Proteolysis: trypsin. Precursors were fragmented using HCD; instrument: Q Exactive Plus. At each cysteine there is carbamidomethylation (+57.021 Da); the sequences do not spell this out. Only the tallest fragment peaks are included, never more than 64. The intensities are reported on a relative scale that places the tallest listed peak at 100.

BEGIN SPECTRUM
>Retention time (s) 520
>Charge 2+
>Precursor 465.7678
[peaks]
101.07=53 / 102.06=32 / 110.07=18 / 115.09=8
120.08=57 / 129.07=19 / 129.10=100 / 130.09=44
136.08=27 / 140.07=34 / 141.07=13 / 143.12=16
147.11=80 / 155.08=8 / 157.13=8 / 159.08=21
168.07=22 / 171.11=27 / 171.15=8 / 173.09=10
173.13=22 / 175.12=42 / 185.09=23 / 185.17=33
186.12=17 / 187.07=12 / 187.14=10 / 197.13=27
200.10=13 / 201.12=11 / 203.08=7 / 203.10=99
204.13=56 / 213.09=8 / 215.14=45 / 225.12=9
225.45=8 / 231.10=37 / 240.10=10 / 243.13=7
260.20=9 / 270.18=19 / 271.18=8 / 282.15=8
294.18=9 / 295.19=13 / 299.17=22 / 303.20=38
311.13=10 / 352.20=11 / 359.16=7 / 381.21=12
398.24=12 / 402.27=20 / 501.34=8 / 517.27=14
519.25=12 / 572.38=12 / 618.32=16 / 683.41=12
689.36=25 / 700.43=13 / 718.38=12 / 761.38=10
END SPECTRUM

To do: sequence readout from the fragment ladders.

The precursor sits at m/z 465.7678 with charge 2+, so the neutral mass is 929.521 Da.

y series, reading in from the C-terminus, initial value water plus a proton (19.018):
y1 147.11: +128.09 = K
y2 204.13: +57.02 = G
y3 303.20: +99.07 = V
y4 402.27: +99.07 = V
y5 501.34: +99.07 = V
y6 572.38: +71.04 = A
y7 700.43: +128.05 = Q
Taking the last y ion from MH+ leaves 230.10 = maybe E + T, or M + V; order not shown

b-ion ladder, read starting at the N-terminus, from a single proton (1.007):
b2 231.10: +230.09 = maybe E + T, or M + V; order not shown
b3 359.16: +128.06 = Q

From these steps alone: (230.09 Da)QAVVVGK.

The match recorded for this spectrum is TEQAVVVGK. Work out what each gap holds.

230.09: TE, 230.090 by calculation
The whole peptide comes to 929.518 Da, against 929.521 measured.

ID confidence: 99%
Labelled peaks: immonium Q (101.07), immonium E (102.06), y1-H2O (129.10), y1-NH3 (130.09), y1 (147.11), y2-H2O (186.12), a2 (203.10), y2 (204.13), b2-H2O (213.09), b2 (231.10), internal-AVV (270.18), internal-AVV isotope (271.18), internal-QAV (299.17), y3 (303.20), b3 (359.16), internal-QAVV (398.24), y4 (402.27), y5 (501.34), y6 (572.38), y7-NH3 (683.41), y7 (700.43)